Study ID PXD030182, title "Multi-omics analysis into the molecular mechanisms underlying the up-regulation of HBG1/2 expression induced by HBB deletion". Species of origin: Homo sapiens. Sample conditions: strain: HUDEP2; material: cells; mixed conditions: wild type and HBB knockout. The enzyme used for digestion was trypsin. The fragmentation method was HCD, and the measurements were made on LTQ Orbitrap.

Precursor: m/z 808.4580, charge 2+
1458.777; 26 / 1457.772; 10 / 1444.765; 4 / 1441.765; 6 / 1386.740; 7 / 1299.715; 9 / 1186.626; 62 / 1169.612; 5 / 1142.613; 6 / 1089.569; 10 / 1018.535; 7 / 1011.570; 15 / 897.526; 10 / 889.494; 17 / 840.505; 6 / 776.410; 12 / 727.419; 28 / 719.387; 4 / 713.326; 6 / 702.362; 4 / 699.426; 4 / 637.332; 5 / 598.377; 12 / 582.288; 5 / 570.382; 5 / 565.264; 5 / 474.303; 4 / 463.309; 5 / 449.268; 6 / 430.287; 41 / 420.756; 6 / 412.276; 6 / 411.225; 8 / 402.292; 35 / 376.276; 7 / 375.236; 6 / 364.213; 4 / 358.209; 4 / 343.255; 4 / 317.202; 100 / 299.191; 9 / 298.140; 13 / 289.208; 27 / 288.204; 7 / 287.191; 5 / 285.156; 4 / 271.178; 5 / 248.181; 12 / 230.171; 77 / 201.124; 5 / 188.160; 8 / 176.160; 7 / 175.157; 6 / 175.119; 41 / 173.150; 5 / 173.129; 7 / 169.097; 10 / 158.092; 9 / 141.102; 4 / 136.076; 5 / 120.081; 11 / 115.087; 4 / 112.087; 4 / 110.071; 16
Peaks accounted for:
175.119,y1
288.204,y2
375.236,y3
474.303,y4
719.387,y6
776.410,y7
889.494,y8
1018.535,y9
1089.569,y10
1186.626,y11
1299.715,y12
317.202,b1
430.287,b2
598.377,b4
727.419,b5
840.505,b6
897.526,b7
1011.570,b8
1142.613,b9
158.092,y1-NH3
271.178,y2-NH3
358.209,y3-NH3
702.362,y6-NH3
412.276,b2-H2O
289.208,a1
402.292,a2
570.382,a4
699.426,a5
141.102,int. PA-CO
169.097,int. PA
173.129,int. SL-CO
201.124,int. SL
285.156,int. LGN
298.140,int. PAE
411.225,int. LPAE
582.288,int. PAELGN
112.087,R-NH3 immonium
230.171,cleaved tag
Plausible peptides:
- [+229.1629]-SLPAELGNMVSLR (confidence 0.99)
PTMs: a TMT 6/10/11-plex tag on the N-terminus | Chemical formula: C67[13C]4H123N18[15N]O21S | Backbone bonds with an ion: 12 of 12 | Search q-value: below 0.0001 | Neutral mass: 1614.901 Da